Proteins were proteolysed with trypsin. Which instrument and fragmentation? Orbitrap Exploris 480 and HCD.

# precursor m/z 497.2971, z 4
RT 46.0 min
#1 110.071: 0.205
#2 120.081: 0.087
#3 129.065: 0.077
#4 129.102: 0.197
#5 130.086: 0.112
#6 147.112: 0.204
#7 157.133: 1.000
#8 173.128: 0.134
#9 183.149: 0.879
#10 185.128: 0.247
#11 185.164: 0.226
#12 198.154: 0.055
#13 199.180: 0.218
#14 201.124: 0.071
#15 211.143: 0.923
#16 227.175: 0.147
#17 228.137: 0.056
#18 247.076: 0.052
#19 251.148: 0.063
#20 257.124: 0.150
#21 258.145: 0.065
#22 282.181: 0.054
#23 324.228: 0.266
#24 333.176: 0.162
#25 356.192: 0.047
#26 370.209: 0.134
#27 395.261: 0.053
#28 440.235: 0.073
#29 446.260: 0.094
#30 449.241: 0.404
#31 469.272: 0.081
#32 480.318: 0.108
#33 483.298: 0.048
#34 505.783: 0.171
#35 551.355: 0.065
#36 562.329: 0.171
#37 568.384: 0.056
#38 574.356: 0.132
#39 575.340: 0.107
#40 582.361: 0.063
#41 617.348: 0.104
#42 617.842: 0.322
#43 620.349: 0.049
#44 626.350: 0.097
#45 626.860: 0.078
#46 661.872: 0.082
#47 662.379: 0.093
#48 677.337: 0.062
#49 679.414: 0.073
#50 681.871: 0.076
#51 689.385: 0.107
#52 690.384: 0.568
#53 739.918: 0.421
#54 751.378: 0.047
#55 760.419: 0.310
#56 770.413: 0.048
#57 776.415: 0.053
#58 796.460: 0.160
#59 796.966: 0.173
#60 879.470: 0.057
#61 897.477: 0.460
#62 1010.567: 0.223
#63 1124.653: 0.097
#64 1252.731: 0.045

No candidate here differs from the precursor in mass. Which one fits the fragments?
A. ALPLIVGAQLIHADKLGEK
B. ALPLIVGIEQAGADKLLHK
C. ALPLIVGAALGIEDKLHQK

Option A.

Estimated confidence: near certain, 99%
Assignments:
- 110.071: immonium H
- 129.065: int(GA)
- 129.102: y1-H2O
- 130.086: y1-NH3
- 147.112: y1
- 157.133: a2
- 183.149: int(LP-CO)
- 185.128: b2
- 199.180: int(LI-CO)
- 211.143: int(LP)
- 227.175: int(LI)
- 251.148: int(IH)
- 257.124: int(GAQ)
- 258.145: y2-H2O
- 282.181: b3
- 324.228: int(LPL)
- 333.176: y3
- 356.192: int(VGAQ)
- 370.209: int(GAQL)
- 395.261: b4
- 440.235: y8-H2O²⁺
- 446.260: y4
- 449.241: y8²⁺
- 480.318: int(PLIVG)
- 505.783: y9²⁺
- 551.355: int(PLIVGA)
- 562.329: y10²⁺
- 574.356: y5
- 617.348: y11-H2O²⁺
- 617.842: y11-NH3²⁺
- 626.350: y11²⁺
- 661.872: y12²⁺
- 662.379: y12²⁺ isotope
- 681.871: y13-NH3²⁺
- 689.385: y6
- 690.384: y13²⁺
- 739.918: y14²⁺
- 760.419: y7
- 796.460: y15²⁺
- 796.966: y15²⁺ isotope
- 879.470: y8-H2O
- 897.477: y8
- 1010.567: y9